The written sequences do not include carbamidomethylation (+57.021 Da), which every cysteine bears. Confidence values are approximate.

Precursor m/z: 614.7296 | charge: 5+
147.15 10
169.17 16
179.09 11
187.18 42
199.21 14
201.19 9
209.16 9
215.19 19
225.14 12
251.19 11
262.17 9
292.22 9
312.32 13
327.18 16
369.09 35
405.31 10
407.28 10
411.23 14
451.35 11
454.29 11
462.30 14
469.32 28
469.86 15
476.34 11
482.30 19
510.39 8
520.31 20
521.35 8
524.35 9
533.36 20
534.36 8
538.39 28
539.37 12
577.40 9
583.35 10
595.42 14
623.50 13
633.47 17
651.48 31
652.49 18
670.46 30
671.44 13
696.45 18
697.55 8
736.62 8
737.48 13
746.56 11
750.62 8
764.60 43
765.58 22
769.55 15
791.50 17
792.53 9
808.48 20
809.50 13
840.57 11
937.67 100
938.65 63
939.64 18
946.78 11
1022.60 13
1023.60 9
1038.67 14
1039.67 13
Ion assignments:
147.15  y1
199.21  a2
262.17  y2
451.35  b4
462.30  y4
469.32  y9++
510.39  a5
533.36  y5
534.36  y5 M+1
538.39  b5
539.37  b5 M+1
633.47  b6-H2O
651.48  b6
670.46  y6
671.44  y6 M+1
736.62  a7 or y20+++
746.56  b7-H2O
764.60  b7
765.58  b7 M+1
769.55  y7
840.57  y8
937.67  y9
938.65  y9 M+1
1038.67  y10
Top hit: LLSHSLLVTLACHLPNDFTPAVHASLDK (confidence 0.99)
PTMs: only the fixed ones
Calculated mass: 3068.6117 Da
Precursor mass error: -0.0 ppm
Bond coverage: 13 of 27
Precursor neutral mass: 3068.612 Da
Stretches of unproven order: L1-H4, V8-F18, S25-L26

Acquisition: Proteins were subjected to digestion with trypsin. Fragmentation: HCD. Low-resolution MS/MS; allow 0.5 m/z on fragment masses.